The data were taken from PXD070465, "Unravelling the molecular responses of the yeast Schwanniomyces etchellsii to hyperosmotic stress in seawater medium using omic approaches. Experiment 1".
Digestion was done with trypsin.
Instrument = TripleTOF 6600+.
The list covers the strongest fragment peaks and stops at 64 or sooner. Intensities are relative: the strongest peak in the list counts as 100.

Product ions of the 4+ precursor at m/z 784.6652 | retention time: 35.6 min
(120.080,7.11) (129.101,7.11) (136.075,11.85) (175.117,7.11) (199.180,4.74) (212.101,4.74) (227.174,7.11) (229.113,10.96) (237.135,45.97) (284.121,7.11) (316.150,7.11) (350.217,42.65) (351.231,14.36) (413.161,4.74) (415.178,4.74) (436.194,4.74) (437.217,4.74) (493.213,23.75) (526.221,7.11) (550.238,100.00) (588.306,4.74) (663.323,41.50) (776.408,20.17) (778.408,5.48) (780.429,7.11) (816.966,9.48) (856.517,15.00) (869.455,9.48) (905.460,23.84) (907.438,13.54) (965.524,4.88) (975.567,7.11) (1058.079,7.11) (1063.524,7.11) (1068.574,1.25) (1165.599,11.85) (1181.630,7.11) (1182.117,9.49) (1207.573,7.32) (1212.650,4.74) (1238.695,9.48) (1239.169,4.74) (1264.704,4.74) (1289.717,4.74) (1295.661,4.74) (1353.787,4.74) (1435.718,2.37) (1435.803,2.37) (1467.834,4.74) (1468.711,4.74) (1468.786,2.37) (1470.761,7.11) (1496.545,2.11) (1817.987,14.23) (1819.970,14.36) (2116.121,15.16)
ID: VHIPIETALKDAGLTAADIDSVELIGGC[+57.0215]TR - good
Calculated mass: 3134.6282 Da | Explained intensity: 53% | Cleavages seen: 11 of 29 | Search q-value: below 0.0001
Peak labels: 175.117 -> y1, 436.194 -> y3, 493.213 -> y4, 550.238 -> y5, 663.323 -> y6, 776.408 -> y7, 905.460 -> y8, 237.135 -> b2, 350.217 -> b3, 780.429 -> b15++, 965.524 -> b19++, 199.180 -> internal-LI-CO, 227.174 -> internal-LI, 316.150 -> internal-IDS, 415.178 -> internal-ADID